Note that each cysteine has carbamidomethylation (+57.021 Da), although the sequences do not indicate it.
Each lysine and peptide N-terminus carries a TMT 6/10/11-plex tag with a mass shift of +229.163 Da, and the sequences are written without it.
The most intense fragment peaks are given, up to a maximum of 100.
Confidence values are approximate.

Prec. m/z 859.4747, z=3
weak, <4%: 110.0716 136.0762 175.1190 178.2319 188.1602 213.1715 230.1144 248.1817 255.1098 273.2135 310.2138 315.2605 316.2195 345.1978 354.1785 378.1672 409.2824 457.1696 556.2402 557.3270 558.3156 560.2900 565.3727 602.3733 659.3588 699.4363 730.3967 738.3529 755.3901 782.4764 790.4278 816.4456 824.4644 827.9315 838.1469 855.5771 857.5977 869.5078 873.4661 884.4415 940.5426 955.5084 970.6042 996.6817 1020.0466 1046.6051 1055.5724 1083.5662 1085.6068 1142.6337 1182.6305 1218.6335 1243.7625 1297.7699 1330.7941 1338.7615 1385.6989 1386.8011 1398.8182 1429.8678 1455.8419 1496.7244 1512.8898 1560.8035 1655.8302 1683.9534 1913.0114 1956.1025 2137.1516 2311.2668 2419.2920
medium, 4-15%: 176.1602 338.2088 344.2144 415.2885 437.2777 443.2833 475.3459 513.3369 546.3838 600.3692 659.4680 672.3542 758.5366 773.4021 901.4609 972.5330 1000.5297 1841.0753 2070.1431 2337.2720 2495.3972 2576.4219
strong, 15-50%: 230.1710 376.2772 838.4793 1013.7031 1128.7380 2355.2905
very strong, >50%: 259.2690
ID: NVNDTQVM[+15.9949]VSDDRVVIAVK, high
Formula: C104[13C]8H192N28[15N]2O36S | Theoretical neutral mass: 2575.4045 Da | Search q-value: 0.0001 | Organism: Bacillus subtilis | Residues the ladder does not order: none
Explained peaks: cleaved tag = 230.1710, a1 = 316.2195, b1 = 344.2144, y1 = 376.2772, a2 = 415.2885, b2 = 443.2833, y2 = 475.3459, y3 = 546.3838, b3 = 557.3270, y4 = 659.4680, b4 = 672.3542, b5-H2O = 755.3901, y5 = 758.5366, b5 = 773.4021, p-CH4SO^3+ = 838.1469, y6 = 857.5977, a6 = 873.4661, b6-NH3 = 884.4415, b6 = 901.4609, a7 = 972.5330, y7-NH3 = 996.6817, b7 = 1000.5297, y7 = 1013.7031, b8-CH4SO = 1083.5662, y8 = 1128.7380, b9-CH4SO = 1182.6305, y9 = 1243.7625, y10 = 1330.7941, y11 = 1429.8678, b13-CH4SO = 1655.8302, y15-CH4SO = 1841.0753, y16-CH4SO = 1956.1025, y17-CH4SO = 2070.1431, b18-CH4SO = 2137.1516, p = 2576.4219

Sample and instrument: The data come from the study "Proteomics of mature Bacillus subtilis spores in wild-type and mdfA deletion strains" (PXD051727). The biological material was derived from Bacillus subtilis PY79. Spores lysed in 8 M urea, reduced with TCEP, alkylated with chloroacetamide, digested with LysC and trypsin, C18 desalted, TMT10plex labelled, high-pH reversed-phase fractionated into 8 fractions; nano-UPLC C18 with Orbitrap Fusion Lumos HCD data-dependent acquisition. The sample: strain: PY79; material: mature spores; extract: high pH reversed-phase peptide fraction; fraction: 3. Enzymatic digestion was performed using trypsin.